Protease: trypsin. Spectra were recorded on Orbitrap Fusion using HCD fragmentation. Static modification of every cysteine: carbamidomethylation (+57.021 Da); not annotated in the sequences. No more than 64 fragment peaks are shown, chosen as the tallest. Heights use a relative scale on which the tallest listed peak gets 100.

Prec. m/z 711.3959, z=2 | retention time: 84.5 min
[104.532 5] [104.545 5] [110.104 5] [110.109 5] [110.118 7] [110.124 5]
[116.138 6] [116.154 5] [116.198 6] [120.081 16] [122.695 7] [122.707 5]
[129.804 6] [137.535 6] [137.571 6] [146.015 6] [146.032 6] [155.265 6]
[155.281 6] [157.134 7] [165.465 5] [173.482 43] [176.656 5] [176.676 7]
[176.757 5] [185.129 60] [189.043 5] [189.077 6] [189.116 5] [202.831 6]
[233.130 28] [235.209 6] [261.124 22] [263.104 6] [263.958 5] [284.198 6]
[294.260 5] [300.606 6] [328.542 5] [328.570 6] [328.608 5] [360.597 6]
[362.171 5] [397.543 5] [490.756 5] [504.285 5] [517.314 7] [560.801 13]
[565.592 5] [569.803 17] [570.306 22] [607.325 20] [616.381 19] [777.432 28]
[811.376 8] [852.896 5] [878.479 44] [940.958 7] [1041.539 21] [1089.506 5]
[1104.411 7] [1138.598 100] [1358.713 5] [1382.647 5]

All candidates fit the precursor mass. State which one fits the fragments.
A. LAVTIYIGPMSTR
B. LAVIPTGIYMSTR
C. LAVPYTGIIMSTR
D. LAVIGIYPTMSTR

C = LAVPYTGIIMSTR.

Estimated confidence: 99%
Annotation:
1138.60  y_10+
185.13  b_2+
878.48  y_8+
233.13  int. PY-CO
777.43  y_7+
261.12  int. PY
570.31  y_10++ isotope
1041.54  y_9+
607.33  y_5+
569.80  y_10++
560.80  y_10-H2O++
157.13  a_2+
284.20  b_3+
362.17  int. PYT